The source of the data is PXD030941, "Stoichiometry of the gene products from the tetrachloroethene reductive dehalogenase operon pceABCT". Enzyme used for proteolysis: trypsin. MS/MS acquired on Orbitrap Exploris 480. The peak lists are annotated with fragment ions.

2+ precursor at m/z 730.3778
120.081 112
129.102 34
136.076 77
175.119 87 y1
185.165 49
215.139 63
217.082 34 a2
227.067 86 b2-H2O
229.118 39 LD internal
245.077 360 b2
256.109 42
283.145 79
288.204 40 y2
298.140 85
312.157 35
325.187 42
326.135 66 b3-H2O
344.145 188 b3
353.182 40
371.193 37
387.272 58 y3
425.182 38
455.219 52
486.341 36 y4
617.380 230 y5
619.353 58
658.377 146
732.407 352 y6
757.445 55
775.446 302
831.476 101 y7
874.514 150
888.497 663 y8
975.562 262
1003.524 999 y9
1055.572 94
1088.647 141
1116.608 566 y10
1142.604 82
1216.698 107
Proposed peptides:
  EN(deam)VLDGVDMVVIR | 98%
Calculated mass: 1458.7388 Da; Error: +1.5 ppm; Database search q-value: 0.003; Neutral mass: 1458.741 Da